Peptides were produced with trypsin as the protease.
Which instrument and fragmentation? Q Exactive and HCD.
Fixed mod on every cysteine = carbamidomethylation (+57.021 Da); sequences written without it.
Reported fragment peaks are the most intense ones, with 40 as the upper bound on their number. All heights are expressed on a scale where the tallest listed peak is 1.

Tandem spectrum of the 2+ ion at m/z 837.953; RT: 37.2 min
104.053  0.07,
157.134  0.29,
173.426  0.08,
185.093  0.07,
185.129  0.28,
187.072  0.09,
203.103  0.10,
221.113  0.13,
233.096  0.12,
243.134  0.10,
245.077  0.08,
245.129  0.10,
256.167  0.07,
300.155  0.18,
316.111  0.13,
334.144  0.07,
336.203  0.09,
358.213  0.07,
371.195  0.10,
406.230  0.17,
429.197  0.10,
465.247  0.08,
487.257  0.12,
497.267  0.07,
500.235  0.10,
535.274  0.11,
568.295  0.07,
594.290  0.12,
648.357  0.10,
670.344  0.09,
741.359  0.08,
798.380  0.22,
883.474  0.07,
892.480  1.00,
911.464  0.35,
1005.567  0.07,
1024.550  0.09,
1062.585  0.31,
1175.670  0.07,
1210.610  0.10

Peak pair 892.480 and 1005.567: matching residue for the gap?
Gap: 113.087 | Match: leucine or isoleucine (L/I) | Residue mass: 113.084

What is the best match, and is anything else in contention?
ALADELGIPFLETSAK
Reliability: 99%

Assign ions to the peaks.
y4 406.23, y5 535.27, y6 648.36, y8 892.48, y9 1005.57, y10 1062.59, y11 1175.67, b2 185.13, b3 256.17, b4 371.20, b5 500.24, b7 670.34, a2 157.13, int AD 187.07, int EL 243.13, int DE 245.08, int PF 245.13, int LAD 300.16, int IPF 358.21, int LADE 429.20, int PFLE 487.26